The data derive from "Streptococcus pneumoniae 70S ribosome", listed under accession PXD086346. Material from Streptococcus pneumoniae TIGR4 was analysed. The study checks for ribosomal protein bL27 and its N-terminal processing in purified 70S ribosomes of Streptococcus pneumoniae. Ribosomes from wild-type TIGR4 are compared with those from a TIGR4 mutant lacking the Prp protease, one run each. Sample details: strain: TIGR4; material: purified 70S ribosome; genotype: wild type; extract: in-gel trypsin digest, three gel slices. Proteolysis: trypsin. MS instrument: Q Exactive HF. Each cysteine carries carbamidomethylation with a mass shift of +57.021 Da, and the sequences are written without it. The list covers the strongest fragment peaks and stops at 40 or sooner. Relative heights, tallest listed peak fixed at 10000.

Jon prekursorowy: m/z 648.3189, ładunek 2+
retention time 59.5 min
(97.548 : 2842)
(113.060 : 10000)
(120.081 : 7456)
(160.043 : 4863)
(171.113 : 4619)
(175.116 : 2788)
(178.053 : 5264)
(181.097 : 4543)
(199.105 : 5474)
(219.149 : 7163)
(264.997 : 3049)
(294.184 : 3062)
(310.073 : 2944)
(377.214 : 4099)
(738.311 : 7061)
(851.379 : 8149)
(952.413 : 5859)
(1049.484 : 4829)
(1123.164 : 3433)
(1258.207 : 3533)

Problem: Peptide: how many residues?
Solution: 11 residues.

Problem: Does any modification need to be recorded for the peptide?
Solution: No modifications to list.

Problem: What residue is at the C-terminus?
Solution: Residue: arginine (R).

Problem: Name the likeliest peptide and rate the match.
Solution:
1. FVPTLMDDTTR, 0.99

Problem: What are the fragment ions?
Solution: 120.081 = Imm-F | 171.113 = internal PT-CO | 175.116 = y1 | 181.097 = internal PT-H2O | 199.105 = internal PT | 219.149 = a2 | 377.214 = y3 | 738.311 = y6 | 851.379 = y7 | 952.413 = y8 | 1049.484 = y9

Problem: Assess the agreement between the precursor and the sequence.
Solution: Calculation gives m/z 648.3186, hence an error of +0.4 ppm.

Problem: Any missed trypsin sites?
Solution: No missed cleavages.